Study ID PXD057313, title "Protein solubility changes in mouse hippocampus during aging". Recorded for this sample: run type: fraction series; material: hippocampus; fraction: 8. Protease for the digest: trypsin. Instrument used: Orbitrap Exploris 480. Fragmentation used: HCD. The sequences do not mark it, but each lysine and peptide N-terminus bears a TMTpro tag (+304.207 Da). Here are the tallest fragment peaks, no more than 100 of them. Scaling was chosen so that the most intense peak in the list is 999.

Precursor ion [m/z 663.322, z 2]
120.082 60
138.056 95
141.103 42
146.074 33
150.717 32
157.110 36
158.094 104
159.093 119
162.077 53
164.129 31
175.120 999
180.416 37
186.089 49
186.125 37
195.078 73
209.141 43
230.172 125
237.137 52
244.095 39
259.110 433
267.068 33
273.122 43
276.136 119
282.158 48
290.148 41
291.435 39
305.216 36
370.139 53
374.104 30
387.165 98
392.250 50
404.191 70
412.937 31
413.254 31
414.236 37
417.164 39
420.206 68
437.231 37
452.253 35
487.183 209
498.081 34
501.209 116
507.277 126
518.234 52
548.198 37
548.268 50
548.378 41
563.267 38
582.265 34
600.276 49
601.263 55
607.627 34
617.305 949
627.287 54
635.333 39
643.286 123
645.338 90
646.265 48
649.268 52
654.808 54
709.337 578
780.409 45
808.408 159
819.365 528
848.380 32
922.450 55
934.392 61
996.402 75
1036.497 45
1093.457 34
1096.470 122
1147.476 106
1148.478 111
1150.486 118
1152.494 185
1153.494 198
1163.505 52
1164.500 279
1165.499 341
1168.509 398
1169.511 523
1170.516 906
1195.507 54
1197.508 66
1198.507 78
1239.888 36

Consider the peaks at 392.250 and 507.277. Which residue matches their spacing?
Between the peaks lies a gap of 115.027, matching aspartate (D), for which the residue mass is 115.027.

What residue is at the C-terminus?
Arginine, written R.

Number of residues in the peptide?
Length: 9 residues.

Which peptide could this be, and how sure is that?
SDSDVNNDR
Estimated confidence: 0.99
Close rivals: none close

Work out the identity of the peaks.
175.120: y1+; 290.148: y2+; 404.191: y3+; 518.234: y4+; 617.305: y5+; 819.365: y7+; 934.392: y8+; 392.250: b1+; 507.277: b2+; 709.337: b4+; 808.408: b5+; 922.450: b6+; 1036.497: b7+; 157.110: y1-H2O+; 158.094: y1-NH3+; 273.122: y2-NH3+; 387.165: y3-NH3+; 501.209: y4-NH3+; 600.276: y5-NH3+; 780.409: a5+; 654.808: prec-NH3++; 417.164: internal DSDV; 305.216: intact tag

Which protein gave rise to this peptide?
Ubiquitin carboxyl-terminal hydrolase 47 (Usp47, Q8BY87), residues 945 to 953.

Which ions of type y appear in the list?
y1, y2, y3, y4, y5, y7 and y8.